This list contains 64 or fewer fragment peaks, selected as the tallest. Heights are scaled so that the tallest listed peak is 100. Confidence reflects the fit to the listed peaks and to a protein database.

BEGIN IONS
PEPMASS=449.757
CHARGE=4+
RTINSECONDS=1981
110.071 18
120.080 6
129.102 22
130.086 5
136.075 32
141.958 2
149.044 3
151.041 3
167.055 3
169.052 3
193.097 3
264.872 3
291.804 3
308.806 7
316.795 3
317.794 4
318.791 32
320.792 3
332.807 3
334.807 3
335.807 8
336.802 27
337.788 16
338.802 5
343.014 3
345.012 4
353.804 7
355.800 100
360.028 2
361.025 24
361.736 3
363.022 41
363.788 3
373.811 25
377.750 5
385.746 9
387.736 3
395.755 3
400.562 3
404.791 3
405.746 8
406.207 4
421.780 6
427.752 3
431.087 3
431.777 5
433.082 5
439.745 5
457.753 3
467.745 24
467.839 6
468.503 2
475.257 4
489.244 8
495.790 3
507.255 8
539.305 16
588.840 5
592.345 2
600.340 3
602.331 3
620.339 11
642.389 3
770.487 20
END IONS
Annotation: 129.102 = y1-18, 130.086 = y1-17, 136.075 = imm. Y, 385.746 = y6^2, 406.207 = b4, 489.244 = b5-18, 495.790 = y8^2, 507.255 = b5, 539.305 = y9^2, 588.840 = y10^2, 592.345 = a6, 602.331 = b6-18, 620.339 = b6, 770.487 = y6
Best candidate: KGGYTLVSGYPKRLEK (prob. 90%)
Modifications: none | Formula: C82H134N22O23 | Theoretical neutral mass: 1794.9992 Da | Backbone bonds with an ion: 6 of 15 | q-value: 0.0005 | Protein's organism: Homo sapiens | Order not shown by the fragments: K1-Y4, G9-Y10, P11-K16

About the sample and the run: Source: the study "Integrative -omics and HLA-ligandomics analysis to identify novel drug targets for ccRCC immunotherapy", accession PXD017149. The sample was prepared from Homo sapiens. Experimental condition: material: tumor tissue; clinical group: clear cell renal cell carcinoma; extract: HLA class II peptides (Tü39 and L243 immunoprecipitation). Digestion protocol: none (no protease). Instrument and fragmentation method: LTQ Orbitrap, HCD.